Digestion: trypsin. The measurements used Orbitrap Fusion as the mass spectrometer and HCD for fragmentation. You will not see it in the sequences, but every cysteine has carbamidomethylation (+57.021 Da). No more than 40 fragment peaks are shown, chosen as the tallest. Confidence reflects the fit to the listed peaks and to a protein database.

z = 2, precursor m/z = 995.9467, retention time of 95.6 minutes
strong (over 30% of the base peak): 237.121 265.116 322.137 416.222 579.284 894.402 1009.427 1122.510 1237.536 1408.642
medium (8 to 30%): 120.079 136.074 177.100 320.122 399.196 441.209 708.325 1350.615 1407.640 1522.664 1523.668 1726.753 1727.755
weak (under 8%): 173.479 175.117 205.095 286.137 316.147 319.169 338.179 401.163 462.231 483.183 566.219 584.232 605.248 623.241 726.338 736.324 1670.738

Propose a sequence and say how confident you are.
{"TYGFDGLDLDWEYPGSR": "firm, 99%"}

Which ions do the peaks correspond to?
ion	m/z
imm(F)	120.079
imm(Y)	136.074
y(1)	175.117
int GF-CO	177.100
int GF	205.095
a(2)	237.121
b(2)	265.116
int DGL	286.137
y(3)	319.169
int GFD	320.122
b(3)	322.137
y(4)-NH3	399.196
int DGLD	401.163
y(4)	416.222
int YGFD	483.183
b(5)-H2O	566.219
y(5)	579.284
b(5)	584.232
b(6)-H2O	623.241
y(6)	708.325
b(7)-H2O	736.324
y(7)	894.402
y(8)	1009.427
y(9)	1122.510
y(10)	1237.536
y(11)	1350.615
y(12)	1407.640
y(12)+i	1408.642
y(13)	1522.664
y(13)+i	1523.668
y(15)	1726.753
y(15)+i	1727.755

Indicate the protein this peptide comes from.
chitinase (ROHU_025725, A0A498MIC9), residues 138 to 154 (not unique: other genes encoding it, 3).

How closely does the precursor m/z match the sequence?
Referenced to the computed m/z of 995.9445, the error is +2.2 ppm.